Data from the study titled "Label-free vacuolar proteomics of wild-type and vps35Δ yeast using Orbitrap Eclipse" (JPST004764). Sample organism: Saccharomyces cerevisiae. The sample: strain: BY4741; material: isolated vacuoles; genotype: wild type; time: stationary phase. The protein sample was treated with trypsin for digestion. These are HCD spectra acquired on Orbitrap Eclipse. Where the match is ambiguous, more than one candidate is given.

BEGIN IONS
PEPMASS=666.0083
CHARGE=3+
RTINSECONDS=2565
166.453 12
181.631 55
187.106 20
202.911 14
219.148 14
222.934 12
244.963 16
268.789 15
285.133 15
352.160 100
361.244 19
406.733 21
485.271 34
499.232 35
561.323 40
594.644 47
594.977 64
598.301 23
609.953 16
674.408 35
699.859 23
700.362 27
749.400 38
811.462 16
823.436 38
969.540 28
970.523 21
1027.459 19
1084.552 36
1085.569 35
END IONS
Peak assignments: b3 352.160, y16(3+) isotope 594.977, y16(3+) 594.644, y5 561.323, y14(2+) 749.400, y10 1084.552, y6 674.408, b4 499.232, y9(2+) 485.271, y9 969.540, y13(2+) isotope 700.362, y13(2+) 699.859, b5 598.301, a2 187.106, y3 361.244, y7 811.462, internal-HF 285.133
Proposed sequence: DVHFVSNIDGTHIAETLK, very high, 99%
Mods: none; Chemical formula: C88H138N24O29; Mass error: -1.5 ppm; Explained intensity: 68%; Protein: Glucose-6-phosphate isomerase (PGI1, P12709); Protein's organism: Saccharomyces cerevisiae; Precursor neutral mass: 1995.003 Da; Cleavage: one end was not made by the enzyme; Residues whose order the peaks leave open: D1-V2, S6-I8, G10-T11, A14-E15, T16-K18